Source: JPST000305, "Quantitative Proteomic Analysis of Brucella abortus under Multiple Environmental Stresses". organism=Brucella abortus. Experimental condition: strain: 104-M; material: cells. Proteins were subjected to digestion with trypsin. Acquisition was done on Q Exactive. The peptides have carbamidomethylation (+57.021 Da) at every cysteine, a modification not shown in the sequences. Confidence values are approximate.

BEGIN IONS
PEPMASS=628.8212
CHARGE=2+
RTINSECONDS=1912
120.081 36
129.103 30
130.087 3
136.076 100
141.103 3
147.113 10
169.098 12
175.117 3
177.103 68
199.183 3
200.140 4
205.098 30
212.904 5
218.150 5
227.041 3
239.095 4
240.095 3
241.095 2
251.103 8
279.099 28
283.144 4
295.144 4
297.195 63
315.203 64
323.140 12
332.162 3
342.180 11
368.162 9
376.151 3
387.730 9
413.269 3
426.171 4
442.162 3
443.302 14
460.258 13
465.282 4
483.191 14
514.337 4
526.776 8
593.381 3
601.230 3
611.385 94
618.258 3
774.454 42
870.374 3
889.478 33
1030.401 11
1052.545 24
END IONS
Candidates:
- GFYDYPAKPAK (very strong)
Mods: none
Elemental formula: C61H85N13O16
Theoretical neutral mass: 1255.6237 Da
Precursor mass error: +3.3 ppm
Protein: enoyl-CoA hydratase (fadB, Q578S1)
Protein positions: 602-612
Order not shown by the fragments: G1-F2
Marked peaks:
m/z 147.11: y1
m/z 218.15: y2
m/z 315.20: y3
m/z 443.30: y4
m/z 514.34: y5
m/z 611.39: y6
m/z 774.45: y7
m/z 387.73: y7(2+)
m/z 889.48: y8
m/z 1052.55: y9
m/z 526.78: y9(2+)
m/z 205.10: b2
m/z 368.16: b3
m/z 483.19: b4
m/z 129.10: y1-H2O
m/z 130.09: y1-NH3
m/z 200.14: y2-H2O
m/z 297.20: y3-H2O
m/z 177.10: a2
m/z 141.10: int PA-CO
m/z 169.10: int PA
m/z 251.10: int YD-CO
m/z 279.10: int YD
m/z 332.16: int YPA
m/z 376.15: int DYP
m/z 442.16: int YDY
m/z 460.26: int YPAK
m/z 465.28: int PAKPA
m/z 120.08: imm(F)
m/z 136.08: imm(Y)